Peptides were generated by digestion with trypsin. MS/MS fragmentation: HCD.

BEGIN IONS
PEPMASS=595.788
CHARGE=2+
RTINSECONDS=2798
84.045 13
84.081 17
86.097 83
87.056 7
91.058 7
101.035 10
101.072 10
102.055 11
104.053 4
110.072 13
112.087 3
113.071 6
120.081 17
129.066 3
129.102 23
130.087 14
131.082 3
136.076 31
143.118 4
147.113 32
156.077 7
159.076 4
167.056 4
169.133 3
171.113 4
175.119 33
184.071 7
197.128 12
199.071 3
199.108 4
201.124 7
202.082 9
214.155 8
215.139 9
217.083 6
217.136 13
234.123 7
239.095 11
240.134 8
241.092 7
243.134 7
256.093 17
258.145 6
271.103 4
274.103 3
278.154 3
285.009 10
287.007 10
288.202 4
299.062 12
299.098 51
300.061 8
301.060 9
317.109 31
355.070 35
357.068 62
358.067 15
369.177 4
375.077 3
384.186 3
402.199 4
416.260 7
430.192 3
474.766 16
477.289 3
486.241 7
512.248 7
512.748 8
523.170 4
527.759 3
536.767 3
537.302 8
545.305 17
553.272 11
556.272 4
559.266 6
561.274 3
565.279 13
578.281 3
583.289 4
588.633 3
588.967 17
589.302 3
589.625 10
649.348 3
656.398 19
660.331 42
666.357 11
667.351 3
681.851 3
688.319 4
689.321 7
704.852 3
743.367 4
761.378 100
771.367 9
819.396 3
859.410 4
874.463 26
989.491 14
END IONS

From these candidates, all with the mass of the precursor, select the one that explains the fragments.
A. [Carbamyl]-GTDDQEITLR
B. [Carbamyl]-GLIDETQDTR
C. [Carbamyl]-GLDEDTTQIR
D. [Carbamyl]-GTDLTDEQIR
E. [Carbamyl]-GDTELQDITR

D, that is, [Carbamyl]-GTDLTDEQIR. Matched b and y fragment ions: 7 for A, 2 for B, 4 for C, 12 for D and 4 for E.

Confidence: confident, 99%
Annotated peaks:
761.378  y6
86.097  Imm-L/I
299.098  b3-H2O
660.331  y5
175.119  y1
317.109  b3
874.463  y7
545.305  y4
989.491  y8
84.045  Imm-E-H2O
102.055  Imm-E
101.035  b1
101.072  Imm-Q
202.082  b2
184.071  b2-H2O
416.260  y3
486.241  y8-H2O 2+
402.199  a4
288.202  y2
743.367  y6-H2O
536.767  y9-H2O 2+
112.087  Imm-R-NH3
430.192  b4